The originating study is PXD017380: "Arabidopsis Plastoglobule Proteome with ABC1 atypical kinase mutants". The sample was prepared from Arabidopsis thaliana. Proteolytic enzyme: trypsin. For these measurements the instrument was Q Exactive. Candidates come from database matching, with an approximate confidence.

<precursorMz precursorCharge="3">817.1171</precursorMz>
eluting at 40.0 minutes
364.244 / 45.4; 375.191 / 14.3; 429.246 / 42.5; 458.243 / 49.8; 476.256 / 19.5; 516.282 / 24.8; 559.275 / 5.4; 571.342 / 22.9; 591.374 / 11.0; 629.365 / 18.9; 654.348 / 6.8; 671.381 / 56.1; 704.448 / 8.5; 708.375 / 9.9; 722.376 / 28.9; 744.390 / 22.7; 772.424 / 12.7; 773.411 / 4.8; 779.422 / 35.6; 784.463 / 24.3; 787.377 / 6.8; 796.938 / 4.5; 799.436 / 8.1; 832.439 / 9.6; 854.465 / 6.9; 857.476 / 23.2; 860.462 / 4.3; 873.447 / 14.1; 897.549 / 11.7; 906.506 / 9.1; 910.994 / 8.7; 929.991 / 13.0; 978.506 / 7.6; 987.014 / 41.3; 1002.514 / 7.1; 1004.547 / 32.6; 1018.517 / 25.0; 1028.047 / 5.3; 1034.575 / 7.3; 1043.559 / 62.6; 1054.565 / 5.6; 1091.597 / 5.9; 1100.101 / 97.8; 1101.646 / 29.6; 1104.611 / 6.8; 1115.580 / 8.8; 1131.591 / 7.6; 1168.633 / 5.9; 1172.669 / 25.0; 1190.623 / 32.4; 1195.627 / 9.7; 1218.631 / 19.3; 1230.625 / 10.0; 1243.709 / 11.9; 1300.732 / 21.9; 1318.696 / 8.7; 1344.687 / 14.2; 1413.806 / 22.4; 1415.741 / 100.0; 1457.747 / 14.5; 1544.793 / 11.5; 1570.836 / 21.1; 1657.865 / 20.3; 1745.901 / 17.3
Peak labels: 429.246 y(4), 516.282 y(5), 629.365 y(6), 744.390 y(7), 857.476 y(8), 1004.547 y(9), 1190.623 y(10), 1318.696 y(11), 1415.741 y(12), 708.375 y(12)²⁺, 772.424 y(13)²⁺, 1745.901 y(15), 873.447 y(15)²⁺, 929.991 y(16)²⁺, 987.014 y(17)²⁺, 1043.559 y(18)²⁺, 1100.101 y(19)²⁺, 1168.633 y(20)²⁺, 779.422 y(20)³⁺, 591.374 b(5), 704.448 b(6), 906.506 b(8), 796.938 b(13)²⁺, 910.994 b(15)²⁺, 978.506 y(17)-NH3²⁺, 1091.597 y(19)-NH3²⁺, 787.377 internal-PQWFLD
Possible sequences:
1. IHLINLSDKPQWFLDISPQGK, 0.99
PTMs: none; Elemental formula: C114H177N29O31; Error: +5.3 ppm; Bond coverage: 16 of 20; Protein: Glutathione S-transferase DHAR1, mitochondrial (DHAR1, Q9FWR4); Residues: 39-59; Species: Arabidopsis thaliana